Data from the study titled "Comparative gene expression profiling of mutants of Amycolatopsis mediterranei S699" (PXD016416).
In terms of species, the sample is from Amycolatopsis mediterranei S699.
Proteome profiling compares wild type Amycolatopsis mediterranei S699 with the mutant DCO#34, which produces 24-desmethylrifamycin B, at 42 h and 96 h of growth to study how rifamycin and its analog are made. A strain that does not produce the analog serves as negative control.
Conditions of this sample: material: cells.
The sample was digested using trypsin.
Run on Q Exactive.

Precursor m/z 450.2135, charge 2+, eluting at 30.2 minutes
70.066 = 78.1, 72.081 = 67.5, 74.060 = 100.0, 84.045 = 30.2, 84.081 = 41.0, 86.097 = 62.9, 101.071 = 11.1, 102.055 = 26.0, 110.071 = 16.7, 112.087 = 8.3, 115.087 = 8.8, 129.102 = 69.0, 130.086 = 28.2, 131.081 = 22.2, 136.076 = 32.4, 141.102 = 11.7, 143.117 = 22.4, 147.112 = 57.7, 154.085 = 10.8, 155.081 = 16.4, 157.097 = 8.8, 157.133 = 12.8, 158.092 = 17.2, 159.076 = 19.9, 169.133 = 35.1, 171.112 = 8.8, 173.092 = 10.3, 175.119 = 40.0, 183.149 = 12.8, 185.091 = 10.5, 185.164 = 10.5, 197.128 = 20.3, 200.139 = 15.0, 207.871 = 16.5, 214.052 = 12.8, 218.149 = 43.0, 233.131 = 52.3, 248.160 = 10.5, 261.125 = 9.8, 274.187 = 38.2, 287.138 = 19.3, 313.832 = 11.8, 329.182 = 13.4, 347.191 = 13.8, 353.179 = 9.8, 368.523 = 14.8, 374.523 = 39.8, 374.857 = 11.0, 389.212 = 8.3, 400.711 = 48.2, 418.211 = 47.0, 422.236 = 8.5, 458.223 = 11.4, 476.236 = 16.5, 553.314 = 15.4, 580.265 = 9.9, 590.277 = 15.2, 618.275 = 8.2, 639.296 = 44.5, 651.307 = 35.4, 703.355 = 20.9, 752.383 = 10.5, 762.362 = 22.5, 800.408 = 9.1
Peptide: M[Oxidation]LYEEAK
Confidence in the match: confident
Other candidates: none
Modifications: oxidation on M1
Theoretical neutral mass: 898.4106 Da
Explained intensity: 41%
Organism: Amycolatopsis mediterranei
Measured neutral mass: 898.412 Da
Order taken from the database: none
Assigned peaks:
84.045	Imm-E-H2O
84.081	Imm-K-NH3
86.097	Imm-L/I
102.055	Imm-E
129.102	y1-H2O
130.086	y1-NH3
136.076	Imm-Y
147.112	y1
197.128	b2-CH4SO
200.139	y2-H2O
218.149	y2
233.131	a2
261.125	b2
329.182	y3-H2O
347.191	y3
418.211	precursor-CH4SO^2
458.223	y4-H2O
476.236	y4
618.275	b5-CH4SO
639.296	y5
752.383	y6